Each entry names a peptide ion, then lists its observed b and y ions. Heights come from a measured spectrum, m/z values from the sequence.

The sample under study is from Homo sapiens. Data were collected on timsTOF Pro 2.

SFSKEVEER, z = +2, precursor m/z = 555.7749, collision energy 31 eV
#1 (235.108 33) "b2"
#2 (304.162 74) "y2"
#3 (433.204 80) "y3"
#4 (532.273 100) "y4"
#5 (579.277 27) "b5"
#6 (661.315 44) "y5"
#7 (678.346 33) "b6"
#8 (789.410 58) "y6"
#9 (807.388 22) "b7"
#10 (876.442 40) "y7"

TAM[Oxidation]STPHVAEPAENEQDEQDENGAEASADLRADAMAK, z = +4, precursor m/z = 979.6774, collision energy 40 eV
#1 (320.127 23) "b3"
#2 (420.228 34) "y4"
#3 (421.197 8) "b8++"
#4 (456.716 58) "b9++"
#5 (508.207 28) "b5"
#6 (521.237 79) "b10++"
#7 (531.274 58) "y10++"
#8 (569.763 43) "b11++"
#9 (574.790 51) "y11++"
#10 (605.260 9) "b6"
#11 (606.292 62) "y6"
#12 (610.309 37) "y12++"
#13 (669.803 40) "b13++"
#14 (674.830 28) "y13++"
#15 (710.348 44) "y14++"
#16 (726.825 45) "b14++"
#17 (738.859 37) "y15++"
#18 (742.319 18) "b7"
#19 (791.346 31) "b15++"
#20 (795.881 29) "y16++"
#21 (841.387 31) "b8"
#22 (855.375 45) "b16++"
#23 (860.402 60) "y17++"
#24 (912.424 27) "b9"
#25 (917.915 27) "y18++"
#26 (977.410 9) "b18++"
#27 (981.945 63) "y19++"
#28 (1041.439 37) "b19++"
#29 (1041.467 23) "b10"
#30 (1046.466 18) "y20++"
#31 (1061.541 9) "y10"
#32 (1103.979 100) "y21++"
#33 (1138.520 20) "b11"
#34 (1148.573 27) "y11"
#35 (1168.009 46) "y22++"
#36 (1209.557 11) "b12"
#37 (1219.610 20) "y12"
#38 (1232.530 46) "y23++"
#39 (1289.552 33) "y24++"
#40 (1338.599 50) "b13"
#41 (1354.073 9) "y25++"
#42 (1389.591 37) "y26++"
#43 (1452.642 34) "b14"

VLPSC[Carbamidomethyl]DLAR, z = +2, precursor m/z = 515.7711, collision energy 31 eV
#1 (359.240 39) "y3"
#2 (474.267 49) "y4"
#3 (557.275 26) "b5"
#4 (634.298 100) "y5"
#5 (721.330 76) "y6"
#6 (818.383 68) "y7"
#7 (931.467 27) "y8"